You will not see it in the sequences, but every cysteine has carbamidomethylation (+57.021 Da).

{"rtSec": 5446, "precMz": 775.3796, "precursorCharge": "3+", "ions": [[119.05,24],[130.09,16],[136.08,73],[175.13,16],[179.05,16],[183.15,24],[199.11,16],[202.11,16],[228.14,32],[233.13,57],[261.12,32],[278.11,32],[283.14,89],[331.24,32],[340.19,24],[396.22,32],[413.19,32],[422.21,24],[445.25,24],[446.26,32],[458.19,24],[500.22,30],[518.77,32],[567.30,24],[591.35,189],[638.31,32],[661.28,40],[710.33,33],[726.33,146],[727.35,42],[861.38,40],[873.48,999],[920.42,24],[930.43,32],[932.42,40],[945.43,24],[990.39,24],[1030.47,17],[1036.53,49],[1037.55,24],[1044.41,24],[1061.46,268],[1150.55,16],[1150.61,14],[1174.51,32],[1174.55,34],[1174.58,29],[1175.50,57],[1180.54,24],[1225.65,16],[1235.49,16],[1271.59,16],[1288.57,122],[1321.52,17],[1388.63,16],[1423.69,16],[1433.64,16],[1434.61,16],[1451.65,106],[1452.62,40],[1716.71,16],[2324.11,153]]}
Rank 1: LPEWM(+15.99)TSAELNYPGQPYLAK (strong)
Formula: C107H158N24O32S
Precursor mass error: -1.1 ppm
Matched intensity: 67%
Stretches of unproven order: L1-E3, W4-S7, P13-Q15, P16-Y17, L18-K20
Fragment matches: {"331.24": "y3", "591.35": "y5", "873.48": "y8", "1036.53": "y9", "518.77": "y9^2", "1150.61": "y10", "340.19": "b3", "861.38": "b7", "932.42": "b8", "1061.46": "b9", "1174.55": "b10", "1288.57": "b11", "1451.65": "b12", "1271.59": "b11-NH3", "1433.64": "b12-H2O", "1434.61": "b12-NH3", "183.15": "a2", "2324.11": "parent", "233.13": "internal YP-CO", "261.12": "internal YP", "278.11": "internal NY", "283.14": "internal PGQ"}

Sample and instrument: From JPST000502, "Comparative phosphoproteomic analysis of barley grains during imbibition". Experimental condition: organism: Hordeum vulgare; strain: Golden Promise; material: embryo; extract: phosphopeptide enrichment (HAMMOC, titania). Enzyme used for proteolysis: trypsin. Instrument: TripleTOF 5600.